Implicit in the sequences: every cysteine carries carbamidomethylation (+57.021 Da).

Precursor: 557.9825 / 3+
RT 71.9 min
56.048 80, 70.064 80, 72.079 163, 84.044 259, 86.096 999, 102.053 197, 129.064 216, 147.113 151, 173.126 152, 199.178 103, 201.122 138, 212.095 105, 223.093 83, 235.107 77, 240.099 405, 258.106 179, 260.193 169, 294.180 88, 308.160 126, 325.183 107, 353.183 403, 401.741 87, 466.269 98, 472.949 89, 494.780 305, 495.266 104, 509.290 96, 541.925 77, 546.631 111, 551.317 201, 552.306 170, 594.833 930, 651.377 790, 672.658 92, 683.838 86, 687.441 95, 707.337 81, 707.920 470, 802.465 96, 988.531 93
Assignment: EQILSIWDKAEVIK (99%)
Modifications: none
Theoretical neutral mass: 1670.9243 Da
Intensity explained: 77%
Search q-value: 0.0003
Neutral mass: 1670.926 Da
Residues whose order the peaks leave open: E1-Q2, K9-V12
Ion assignments:
ion	m/z
immonium V	72.08
immonium E-H2O	84.04
immonium L/I	86.10
a1	102.05
y1	147.11
LS internal	201.12
b2-H2O	240.10
b2	258.11
y2	260.19
b3-H2O	353.18
y7++	401.74
b4-H2O	466.27
y8++	494.78
y9++	551.32
precursor-NH3+++	552.31
y10++	594.83
y11++	651.38
y6	687.44
y12++	707.92
y7	802.47
y8	988.53

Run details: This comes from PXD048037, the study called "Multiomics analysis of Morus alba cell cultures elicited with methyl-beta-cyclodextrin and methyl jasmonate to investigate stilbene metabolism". Species of origin: Morus alba. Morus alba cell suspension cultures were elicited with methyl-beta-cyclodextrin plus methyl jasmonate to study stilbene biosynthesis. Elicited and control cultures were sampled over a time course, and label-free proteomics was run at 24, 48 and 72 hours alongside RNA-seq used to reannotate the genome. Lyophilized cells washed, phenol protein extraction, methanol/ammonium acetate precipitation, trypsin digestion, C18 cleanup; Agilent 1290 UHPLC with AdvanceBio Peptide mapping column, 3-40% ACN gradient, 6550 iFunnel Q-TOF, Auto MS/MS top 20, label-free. Conditions of this sample: material: suspension culture cells; extract: total protein, phenol extraction, tryptic digest; treatment: control (unelicited); time: 72 h. Peptides were generated by digestion with trypsin. Acquired on 6550 iFunnel Q-TOF LC/MS with CID.